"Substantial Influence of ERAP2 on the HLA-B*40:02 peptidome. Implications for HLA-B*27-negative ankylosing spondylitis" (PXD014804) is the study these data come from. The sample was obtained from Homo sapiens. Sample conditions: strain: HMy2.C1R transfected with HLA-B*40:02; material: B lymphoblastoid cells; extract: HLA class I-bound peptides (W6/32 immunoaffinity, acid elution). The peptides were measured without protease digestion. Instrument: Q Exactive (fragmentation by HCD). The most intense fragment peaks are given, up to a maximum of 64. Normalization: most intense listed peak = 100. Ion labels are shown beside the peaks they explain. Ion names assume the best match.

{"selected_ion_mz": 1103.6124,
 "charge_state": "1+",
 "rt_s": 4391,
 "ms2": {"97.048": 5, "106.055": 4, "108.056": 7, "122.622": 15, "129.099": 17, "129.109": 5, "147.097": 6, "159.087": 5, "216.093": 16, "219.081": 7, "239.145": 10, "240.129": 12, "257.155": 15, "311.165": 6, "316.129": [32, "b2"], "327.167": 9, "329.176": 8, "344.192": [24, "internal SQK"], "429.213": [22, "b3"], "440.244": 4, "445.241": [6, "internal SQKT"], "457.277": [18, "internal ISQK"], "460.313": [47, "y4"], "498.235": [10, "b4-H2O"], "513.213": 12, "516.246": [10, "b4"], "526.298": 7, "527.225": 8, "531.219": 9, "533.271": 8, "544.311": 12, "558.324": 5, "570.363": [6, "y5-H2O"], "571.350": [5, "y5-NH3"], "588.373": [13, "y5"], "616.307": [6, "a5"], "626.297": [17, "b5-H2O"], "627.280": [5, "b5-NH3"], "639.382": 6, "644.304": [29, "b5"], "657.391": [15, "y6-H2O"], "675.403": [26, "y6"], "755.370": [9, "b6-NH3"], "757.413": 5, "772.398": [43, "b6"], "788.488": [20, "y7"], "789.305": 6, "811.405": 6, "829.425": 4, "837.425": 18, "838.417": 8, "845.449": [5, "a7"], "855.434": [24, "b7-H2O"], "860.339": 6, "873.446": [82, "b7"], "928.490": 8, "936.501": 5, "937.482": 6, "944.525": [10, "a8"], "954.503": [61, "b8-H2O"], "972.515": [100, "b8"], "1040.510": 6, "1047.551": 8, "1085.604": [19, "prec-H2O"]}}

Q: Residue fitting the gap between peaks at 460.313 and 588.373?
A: The residue matching the gap of 128.060 is glutamine (Q), residue mass 128.059.

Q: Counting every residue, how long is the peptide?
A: It contains 9 residues.

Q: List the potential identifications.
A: WEISQKTVL, almost certain, 99%

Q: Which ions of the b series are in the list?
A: b2, b3, b4, b5, b6, b7 and b8.

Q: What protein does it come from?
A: Ribonucleoside-diphosphate reductase large subunit (RRM1, P23921), residues 684 to 692.